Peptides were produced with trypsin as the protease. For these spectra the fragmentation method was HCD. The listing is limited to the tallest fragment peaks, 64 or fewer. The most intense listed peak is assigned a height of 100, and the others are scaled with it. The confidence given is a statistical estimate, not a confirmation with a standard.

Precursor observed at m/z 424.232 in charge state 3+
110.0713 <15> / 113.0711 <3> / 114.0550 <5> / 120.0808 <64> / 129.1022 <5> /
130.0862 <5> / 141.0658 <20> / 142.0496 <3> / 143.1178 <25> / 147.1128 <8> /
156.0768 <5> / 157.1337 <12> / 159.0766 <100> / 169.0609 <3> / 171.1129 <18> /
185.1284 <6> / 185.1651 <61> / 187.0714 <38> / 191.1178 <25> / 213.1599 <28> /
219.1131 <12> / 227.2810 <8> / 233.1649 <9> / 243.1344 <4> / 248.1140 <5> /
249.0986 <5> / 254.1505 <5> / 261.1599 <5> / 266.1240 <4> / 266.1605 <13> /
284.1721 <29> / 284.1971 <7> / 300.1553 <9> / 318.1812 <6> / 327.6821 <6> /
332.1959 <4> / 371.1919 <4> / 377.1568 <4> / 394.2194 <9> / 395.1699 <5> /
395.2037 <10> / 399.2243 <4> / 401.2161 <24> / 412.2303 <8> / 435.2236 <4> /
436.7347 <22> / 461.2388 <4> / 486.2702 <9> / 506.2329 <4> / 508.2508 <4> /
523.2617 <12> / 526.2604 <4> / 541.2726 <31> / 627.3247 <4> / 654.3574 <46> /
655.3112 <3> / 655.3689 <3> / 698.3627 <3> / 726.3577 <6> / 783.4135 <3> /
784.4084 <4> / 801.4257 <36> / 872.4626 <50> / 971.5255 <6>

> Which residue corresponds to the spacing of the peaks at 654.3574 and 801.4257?
The two peaks differ by 147.0683; this matches phenylalanine (F), residue mass 147.0684.

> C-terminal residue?
K, lysine.

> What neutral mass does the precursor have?
Take the m/z, subtract 1.00728, multiply what remains by 3, and you get 1269.674 Da.

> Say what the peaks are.
147.11 y_1 +K, 284.17 y_2 +H, 412.23 y_3 +Q, 541.27 y_4 +E, 654.36 y_5 +L, 327.68 y_5++, 801.43 y_6 +F, 401.22 y_6++, 872.46 y_7 +A, 436.73 y_7++, 971.53 y_8 +V, 486.27 y_8++, 187.07 b_2 +DA, 300.16 b_3 +L, 399.22 b_4 +V, 129.10 y_1-H2O, 130.09 y_1-NH3, 266.16 y_2-H2O, 394.22 y_3-H2O, 395.20 y_3-NH3, 523.26 y_4-H2O, 783.41 y_6-H2O, 169.06 b_2-H2O, 159.08 a_2, 143.12 int VA-CO, 157.13 int AL-CO, 171.11 int VA, 185.13 int AL, 185.17 int LV-CO, 191.12 int AF-CO, 213.16 int LV, 219.11 int AF, 233.16 int FL-CO, 243.13 int LE, 261.16 int FL, 266.12 int QH, 284.20 int ALV, 318.18 int VAF, 332.20 int AFL, 371.19 int LEQ, 377.16 int EQH-H2O, 395.17 int EQH, 461.24 int AFLE, 508.25 int LEQH, 110.07 Imm-H, 120.08 Imm-F

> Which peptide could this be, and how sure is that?
DALVAFLEQHK (very high, 99%)

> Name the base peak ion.
The signal at m/z 159.0766 is annotated a_2: the first 2 residues (DA), charge 1+, minus CO.